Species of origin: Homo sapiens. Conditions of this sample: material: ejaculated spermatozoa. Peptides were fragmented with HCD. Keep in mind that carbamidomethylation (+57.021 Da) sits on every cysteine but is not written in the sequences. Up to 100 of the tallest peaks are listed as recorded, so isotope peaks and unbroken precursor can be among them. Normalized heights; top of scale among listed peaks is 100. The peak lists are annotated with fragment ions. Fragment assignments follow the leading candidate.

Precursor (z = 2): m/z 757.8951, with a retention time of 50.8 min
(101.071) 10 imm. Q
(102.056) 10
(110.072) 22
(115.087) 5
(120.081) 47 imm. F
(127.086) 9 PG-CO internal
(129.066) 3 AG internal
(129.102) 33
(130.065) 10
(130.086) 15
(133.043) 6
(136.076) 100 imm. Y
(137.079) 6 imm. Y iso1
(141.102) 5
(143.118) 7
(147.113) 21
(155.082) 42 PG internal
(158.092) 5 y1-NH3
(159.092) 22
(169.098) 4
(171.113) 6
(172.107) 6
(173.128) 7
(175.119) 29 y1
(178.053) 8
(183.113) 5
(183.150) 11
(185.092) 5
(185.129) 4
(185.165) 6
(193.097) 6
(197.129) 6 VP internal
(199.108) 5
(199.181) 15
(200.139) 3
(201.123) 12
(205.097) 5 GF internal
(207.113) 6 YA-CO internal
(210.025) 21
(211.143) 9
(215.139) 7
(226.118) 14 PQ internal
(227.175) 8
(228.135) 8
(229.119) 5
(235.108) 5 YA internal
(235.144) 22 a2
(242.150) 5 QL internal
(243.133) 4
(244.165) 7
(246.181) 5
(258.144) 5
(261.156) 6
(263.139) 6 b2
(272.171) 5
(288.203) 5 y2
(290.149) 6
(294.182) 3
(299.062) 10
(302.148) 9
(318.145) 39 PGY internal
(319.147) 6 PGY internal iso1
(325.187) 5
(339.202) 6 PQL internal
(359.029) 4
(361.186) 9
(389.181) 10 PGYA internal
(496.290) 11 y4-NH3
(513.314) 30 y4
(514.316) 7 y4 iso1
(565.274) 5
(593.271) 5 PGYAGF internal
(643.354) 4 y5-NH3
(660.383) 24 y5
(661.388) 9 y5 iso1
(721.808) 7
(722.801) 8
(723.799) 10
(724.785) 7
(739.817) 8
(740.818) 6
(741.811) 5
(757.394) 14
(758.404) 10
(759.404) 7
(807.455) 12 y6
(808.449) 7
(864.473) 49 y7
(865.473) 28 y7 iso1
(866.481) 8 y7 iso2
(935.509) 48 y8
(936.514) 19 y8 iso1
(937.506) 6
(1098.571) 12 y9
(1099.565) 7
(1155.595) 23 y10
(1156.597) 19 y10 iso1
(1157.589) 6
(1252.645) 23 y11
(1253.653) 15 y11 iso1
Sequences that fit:
  YVPGYAGFFPQLR, probability 99%
Error: +2.5 ppm | Share of listed intensity explained: 59% | Bond coverage: 10 of 12 | Precursor neutral mass: 1513.776 Da | Order taken from the database: Y1-V2, P10-Q11